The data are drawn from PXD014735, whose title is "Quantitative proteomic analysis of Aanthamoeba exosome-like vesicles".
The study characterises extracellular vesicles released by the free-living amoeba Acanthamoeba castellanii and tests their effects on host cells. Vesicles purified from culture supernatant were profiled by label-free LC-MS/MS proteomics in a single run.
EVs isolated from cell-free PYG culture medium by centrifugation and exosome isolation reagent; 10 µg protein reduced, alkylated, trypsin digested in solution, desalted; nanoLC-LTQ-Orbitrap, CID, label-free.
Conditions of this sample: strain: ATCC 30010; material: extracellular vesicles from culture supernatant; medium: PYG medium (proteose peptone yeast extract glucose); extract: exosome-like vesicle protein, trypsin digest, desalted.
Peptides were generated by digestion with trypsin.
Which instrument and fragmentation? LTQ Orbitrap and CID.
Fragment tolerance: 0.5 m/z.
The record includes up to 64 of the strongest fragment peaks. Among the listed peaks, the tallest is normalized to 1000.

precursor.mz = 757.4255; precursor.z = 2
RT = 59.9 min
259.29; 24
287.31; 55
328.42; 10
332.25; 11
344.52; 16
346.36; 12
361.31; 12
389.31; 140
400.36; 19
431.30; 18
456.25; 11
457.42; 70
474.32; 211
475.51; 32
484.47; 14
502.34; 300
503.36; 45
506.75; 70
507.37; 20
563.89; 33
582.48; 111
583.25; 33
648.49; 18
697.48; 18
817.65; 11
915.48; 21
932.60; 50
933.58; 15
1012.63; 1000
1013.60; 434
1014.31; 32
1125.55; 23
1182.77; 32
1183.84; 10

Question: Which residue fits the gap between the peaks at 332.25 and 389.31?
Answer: The spacing comes out at 57.06. That corresponds to glycine (G), residue mass 57.02.

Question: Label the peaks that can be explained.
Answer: 582.48 (y6), 915.48 (y9 +FAD), 1012.63 (y10 +P), 506.75 (y10 2+), 1182.77 (y12 +GI), 332.25 (b3 +AFL), 389.31 (b4 +G), 502.34 (b5 +I), 932.60 (b9), 474.32 (a5), 503.36 (b5 isotope), 933.58 (b9 isotope), 1013.60 (y10 isotope), 1183.84 (y12 isotope)

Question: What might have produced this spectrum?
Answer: AFLGIPFADPPLGAK
Probability: 99%
Close rivals: none found

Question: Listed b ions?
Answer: b3, b4, b5 and b9.